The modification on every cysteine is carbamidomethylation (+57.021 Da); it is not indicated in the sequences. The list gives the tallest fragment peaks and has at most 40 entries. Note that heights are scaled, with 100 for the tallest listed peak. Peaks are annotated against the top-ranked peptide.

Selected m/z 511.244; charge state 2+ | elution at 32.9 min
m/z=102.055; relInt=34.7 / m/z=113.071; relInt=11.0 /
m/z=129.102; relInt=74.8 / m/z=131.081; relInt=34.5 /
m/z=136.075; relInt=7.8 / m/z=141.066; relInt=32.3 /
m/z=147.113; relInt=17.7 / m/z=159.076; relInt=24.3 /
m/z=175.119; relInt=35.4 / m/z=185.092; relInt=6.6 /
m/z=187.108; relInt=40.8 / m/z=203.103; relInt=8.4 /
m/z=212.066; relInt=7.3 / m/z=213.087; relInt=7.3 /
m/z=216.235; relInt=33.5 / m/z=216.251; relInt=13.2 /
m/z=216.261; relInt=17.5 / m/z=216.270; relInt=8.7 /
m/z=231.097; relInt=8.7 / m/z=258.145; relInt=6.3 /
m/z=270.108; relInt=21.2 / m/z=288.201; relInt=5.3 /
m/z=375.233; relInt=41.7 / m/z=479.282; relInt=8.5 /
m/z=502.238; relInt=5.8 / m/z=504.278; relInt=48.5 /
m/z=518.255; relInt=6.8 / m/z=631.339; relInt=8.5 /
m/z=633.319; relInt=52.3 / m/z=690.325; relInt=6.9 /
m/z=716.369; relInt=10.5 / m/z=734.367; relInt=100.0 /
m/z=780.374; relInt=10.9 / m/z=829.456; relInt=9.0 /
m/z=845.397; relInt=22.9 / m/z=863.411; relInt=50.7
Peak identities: 102.055 [immonium E], 131.081 [a2], 141.066 [b2-H2O], 159.076 [b2], 175.119 [y1], 203.103 [int TE-CO], 213.087 [int TE-H2O], 231.097 [int TE], 270.108 [b3-H2O], 288.201 [y2], 375.233 [y3], 502.238 [prec-H2O++], 504.278 [y4], 633.319 [y5], 734.367 [y6], 845.397 [y7-H2O], 863.411 [y7]
Candidates, best first:
* GTETEESLR [99%]
PTMs: none
Elemental formula: C40H68N12O19
Intensity explained: 64%
Bond coverage: 7 of 8
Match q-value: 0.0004

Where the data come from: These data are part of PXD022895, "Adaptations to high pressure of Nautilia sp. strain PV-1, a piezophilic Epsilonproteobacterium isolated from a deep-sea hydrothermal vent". The sample analysed here came from Nautilia sp. PV-1. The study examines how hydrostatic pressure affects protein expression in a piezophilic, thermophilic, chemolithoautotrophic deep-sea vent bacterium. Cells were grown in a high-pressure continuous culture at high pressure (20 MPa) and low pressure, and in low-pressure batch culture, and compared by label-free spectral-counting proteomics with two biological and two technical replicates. Cells lysed in Laemmli buffer with sonication and urea, SDS-PAGE gel bands trypsin-digested, peptides desalted on a precolumn and separated on a 75 µm nano column; label-free spectral counting on Q Exactive HF with nanoelectrospray. Conditions of this sample: strain: PV-1; material: cells; genome: NZ_CP026530. The sample was digested using trypsin. Instrument of acquisition: Q Exactive HF.